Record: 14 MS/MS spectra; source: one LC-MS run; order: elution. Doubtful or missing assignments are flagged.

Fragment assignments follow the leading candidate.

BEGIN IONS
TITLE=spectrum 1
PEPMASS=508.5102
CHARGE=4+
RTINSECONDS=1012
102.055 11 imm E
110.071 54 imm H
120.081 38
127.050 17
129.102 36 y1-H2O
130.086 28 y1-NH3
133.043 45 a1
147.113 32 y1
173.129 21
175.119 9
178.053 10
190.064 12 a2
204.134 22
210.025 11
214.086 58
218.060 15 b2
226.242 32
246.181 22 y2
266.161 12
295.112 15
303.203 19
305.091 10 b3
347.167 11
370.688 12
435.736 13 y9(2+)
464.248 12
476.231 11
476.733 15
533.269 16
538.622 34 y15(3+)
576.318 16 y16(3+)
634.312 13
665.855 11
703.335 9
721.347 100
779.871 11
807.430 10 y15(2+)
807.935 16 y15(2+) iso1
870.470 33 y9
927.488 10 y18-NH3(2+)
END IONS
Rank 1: C[+57.0215]GSLGNIHHK[+57.0215]PGGGQVEVK
Confidence: unlikely
Close rivals: C[+57.0215]GSLGNIH[+57.0215]HKPGGGQVEVK (unlikely); C[+57.0215]GSLGNIHH[+57.0215]KPGGGQVEVK (unlikely); C[+57.0215]GSLGNIHHKPGGGQVE[+57.0215]VK (unlikely)

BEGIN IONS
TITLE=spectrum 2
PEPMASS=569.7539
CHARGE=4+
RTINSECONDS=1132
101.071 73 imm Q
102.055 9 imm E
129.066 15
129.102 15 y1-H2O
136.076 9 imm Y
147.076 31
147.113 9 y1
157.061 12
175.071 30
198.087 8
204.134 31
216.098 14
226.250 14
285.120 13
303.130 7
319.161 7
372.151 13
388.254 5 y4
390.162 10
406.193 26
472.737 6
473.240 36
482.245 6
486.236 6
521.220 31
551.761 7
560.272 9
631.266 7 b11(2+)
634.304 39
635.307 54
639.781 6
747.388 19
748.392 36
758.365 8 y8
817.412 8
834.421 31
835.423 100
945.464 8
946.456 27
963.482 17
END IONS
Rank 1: KDQGGYTMHQDQEGDT[-18.0106]DAGLK
Confidence: unlikely
Close rivals: KDQGGYTMHQDQEGD[-18.0106]TDAGLK (unlikely); KDQGGYTMHQDQEGDTD[-18.0106]AGLK (unlikely)

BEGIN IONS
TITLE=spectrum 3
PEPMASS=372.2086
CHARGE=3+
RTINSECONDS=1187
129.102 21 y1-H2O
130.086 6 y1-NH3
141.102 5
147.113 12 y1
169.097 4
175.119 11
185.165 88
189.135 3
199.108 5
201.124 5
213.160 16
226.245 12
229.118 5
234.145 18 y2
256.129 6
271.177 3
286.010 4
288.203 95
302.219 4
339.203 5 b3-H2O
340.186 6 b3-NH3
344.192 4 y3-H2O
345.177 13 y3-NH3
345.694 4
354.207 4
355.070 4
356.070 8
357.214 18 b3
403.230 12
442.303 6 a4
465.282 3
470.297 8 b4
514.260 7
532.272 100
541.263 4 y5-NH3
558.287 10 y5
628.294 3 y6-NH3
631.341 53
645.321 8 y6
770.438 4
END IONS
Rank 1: KLDLSN[-17.0265]VQSK
Confidence: unlikely
Close rivals: KLDLSNVQ[-17.0265]SK (unlikely)

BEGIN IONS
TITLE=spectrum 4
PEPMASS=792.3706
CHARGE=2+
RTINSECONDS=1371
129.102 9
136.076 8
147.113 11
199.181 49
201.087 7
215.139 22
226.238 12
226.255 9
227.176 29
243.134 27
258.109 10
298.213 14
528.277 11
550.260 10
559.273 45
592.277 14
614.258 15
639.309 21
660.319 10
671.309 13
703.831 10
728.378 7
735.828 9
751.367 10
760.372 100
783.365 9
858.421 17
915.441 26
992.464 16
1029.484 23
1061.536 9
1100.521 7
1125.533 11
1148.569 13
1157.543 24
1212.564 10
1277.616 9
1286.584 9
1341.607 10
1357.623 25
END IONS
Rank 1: unknown

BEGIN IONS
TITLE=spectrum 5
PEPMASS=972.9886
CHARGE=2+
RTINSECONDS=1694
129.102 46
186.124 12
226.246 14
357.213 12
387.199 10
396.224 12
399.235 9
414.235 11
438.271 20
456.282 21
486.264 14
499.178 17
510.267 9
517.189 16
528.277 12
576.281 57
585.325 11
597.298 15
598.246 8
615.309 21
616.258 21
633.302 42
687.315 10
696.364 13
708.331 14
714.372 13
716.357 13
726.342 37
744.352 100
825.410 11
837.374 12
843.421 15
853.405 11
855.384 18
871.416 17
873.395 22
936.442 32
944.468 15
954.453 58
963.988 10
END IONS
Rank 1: unidentified

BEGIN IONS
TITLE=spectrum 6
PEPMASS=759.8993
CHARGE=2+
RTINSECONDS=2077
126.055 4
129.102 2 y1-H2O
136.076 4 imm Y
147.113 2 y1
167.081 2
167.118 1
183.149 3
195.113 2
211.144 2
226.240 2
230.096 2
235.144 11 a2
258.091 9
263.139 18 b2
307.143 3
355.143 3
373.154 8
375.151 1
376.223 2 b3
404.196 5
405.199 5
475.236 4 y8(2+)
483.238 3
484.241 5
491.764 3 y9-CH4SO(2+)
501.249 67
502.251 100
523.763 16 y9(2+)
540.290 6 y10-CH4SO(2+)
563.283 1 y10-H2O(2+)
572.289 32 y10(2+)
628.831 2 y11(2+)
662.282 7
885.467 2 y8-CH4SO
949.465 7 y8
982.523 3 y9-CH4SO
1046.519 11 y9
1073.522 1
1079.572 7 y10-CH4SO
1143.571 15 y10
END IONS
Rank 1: YVLPPPAEEM[+15.9949]TKK
Confidence: likely
Close rivals: YVLPPP[+15.9949]AEEMTKK (unlikely)

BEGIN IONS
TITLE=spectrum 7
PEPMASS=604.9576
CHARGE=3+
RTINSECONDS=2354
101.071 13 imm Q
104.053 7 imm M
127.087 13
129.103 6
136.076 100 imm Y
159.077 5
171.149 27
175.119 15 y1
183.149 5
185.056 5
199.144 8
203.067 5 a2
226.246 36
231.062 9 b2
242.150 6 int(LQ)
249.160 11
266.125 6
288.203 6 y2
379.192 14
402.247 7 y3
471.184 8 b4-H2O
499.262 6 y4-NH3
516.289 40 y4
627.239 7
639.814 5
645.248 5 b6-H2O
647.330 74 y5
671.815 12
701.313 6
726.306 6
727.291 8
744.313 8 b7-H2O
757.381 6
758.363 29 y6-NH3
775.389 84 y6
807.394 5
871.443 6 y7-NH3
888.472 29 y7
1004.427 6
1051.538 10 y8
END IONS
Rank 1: DDSK[+43.0058]SSVYLQMNNLR
Confidence: probable
Close rivals: n/a
Modified residues: carbamylation on K4
Calculated mass: 1811.8472 Da
Precursor mass error: +2.1 ppm
Backbone bonds with an ion: 9 of 14

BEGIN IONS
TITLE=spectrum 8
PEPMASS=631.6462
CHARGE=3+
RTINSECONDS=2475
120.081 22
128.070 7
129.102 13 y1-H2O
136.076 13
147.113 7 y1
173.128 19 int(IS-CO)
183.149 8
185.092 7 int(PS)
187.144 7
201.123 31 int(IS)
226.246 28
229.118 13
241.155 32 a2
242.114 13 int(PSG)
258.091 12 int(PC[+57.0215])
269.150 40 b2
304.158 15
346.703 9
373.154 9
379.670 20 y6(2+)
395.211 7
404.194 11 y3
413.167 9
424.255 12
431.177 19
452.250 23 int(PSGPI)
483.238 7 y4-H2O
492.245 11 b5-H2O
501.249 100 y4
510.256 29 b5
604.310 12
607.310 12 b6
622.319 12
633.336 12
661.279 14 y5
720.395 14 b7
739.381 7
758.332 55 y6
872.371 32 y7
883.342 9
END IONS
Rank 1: [+26.0157]-LEPSGPISTINPC[+57.0215]PPC[+57.0215]K
Confidence: probable
Close rivals: n/a
Modified residues: an acetaldehyde adduct on the N-terminus, carbamidomethylation on C13 and carbamidomethylation on C16
Calculated mass: 1891.9172 Da
Precursor mass error: -0.2 ppm
Backbone bonds with an ion: 10 of 16

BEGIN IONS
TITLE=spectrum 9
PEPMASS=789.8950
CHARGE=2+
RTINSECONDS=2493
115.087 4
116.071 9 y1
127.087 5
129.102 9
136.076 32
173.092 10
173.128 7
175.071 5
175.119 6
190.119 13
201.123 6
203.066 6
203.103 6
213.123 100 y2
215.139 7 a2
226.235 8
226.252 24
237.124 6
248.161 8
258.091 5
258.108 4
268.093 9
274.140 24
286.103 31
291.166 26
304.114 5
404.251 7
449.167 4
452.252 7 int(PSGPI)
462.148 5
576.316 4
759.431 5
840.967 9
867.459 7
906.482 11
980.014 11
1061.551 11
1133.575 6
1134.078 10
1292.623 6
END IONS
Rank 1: LEPSGPISTINPC[+57.0215]PP
Confidence: possible
Close rivals: n/a

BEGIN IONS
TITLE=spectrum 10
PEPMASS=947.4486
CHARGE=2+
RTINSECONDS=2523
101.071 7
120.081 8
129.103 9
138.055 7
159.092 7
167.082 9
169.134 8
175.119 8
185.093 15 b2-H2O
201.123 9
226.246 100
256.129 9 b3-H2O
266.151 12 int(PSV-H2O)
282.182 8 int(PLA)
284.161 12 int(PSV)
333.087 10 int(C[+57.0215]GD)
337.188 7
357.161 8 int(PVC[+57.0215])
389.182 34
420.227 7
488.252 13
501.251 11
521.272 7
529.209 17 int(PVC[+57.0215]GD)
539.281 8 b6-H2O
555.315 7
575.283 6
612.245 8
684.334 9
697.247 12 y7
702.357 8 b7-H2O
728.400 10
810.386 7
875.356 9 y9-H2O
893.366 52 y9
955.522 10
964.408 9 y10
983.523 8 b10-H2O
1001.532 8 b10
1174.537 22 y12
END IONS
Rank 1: TTAPSVYPLAPVC[+57.0215]GDTTGS
Confidence: possible
Close rivals: n/a

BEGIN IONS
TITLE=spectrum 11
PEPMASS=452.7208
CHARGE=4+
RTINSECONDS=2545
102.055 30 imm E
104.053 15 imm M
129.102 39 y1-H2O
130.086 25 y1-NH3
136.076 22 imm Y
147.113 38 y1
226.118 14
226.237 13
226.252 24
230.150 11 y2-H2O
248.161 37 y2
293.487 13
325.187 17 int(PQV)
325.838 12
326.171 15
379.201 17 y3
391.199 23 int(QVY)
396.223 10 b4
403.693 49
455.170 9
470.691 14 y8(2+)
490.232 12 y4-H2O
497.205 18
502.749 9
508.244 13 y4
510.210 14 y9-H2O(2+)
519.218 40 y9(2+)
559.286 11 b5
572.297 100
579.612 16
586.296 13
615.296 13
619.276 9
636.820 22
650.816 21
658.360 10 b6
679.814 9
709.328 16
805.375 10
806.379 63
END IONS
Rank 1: APQVYVLPPPAEEMTK + a calcium ion in place of two protons (+37.947 Da) (site open)
Confidence: probable
Close rivals: n/a

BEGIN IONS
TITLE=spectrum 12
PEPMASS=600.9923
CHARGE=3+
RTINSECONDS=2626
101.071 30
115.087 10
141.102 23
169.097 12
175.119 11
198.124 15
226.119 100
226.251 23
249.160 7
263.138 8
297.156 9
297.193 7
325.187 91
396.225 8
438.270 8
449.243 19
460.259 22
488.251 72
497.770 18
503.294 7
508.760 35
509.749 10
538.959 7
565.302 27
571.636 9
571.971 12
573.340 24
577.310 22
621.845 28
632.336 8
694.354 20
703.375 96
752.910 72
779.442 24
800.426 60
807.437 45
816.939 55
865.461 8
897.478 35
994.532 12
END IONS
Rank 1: no peptide assigned

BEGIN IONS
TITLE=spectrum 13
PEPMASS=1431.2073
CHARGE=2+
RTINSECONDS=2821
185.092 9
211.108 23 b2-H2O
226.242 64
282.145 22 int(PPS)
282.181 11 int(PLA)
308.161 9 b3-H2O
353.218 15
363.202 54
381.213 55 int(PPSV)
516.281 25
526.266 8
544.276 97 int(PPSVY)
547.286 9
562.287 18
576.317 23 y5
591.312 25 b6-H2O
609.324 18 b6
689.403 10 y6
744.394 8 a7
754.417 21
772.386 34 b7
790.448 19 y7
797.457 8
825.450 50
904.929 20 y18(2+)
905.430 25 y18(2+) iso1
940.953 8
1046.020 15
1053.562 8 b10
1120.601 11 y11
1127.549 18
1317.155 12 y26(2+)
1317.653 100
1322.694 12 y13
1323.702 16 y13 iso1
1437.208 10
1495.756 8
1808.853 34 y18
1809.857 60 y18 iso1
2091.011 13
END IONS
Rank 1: [+26.0157]-TTPPSVYPLAPGC[+57.0215]GDTTGSSVTLGC[+57.0215]LVK
Confidence: possible
Close rivals: n/a

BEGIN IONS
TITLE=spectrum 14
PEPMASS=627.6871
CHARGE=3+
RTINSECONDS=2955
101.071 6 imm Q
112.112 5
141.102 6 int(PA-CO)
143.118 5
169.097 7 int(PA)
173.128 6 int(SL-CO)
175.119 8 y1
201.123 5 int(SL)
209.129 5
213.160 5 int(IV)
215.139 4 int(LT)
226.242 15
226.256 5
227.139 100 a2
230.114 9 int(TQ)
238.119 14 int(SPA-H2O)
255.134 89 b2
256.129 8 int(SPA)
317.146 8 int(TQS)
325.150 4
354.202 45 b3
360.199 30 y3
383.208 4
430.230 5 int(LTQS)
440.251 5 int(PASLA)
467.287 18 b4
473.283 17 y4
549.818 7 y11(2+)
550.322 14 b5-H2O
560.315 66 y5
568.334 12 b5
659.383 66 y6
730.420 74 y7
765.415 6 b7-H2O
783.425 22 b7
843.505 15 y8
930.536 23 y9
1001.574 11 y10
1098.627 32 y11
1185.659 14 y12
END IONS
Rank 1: [+26.0157]-DIVLTQSPASLAVSLGQR
Confidence: probable
Close rivals: n/a
Modified residues: an acetaldehyde adduct on the N-terminus
Calculated mass: 1880.0367 Da
Precursor mass error: +1.5 ppm
Backbone bonds with an ion: 15 of 17

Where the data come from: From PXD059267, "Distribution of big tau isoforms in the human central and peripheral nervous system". Species: Homo sapiens. The study maps the distribution of big tau, a longer tau isoform containing exon 4a-long of MAPT, across human central and peripheral nervous tissues by mass spectrometry. These runs analyse tryptic digests of human spinal cord, sciatic nerve and brain tissue to confirm the big tau sequence. Experimental condition: material: spinal cord. Protease for the digest: trypsin. Tandem mass spectra were obtained on Orbitrap Exploris 480 by means of HCD fragmentation.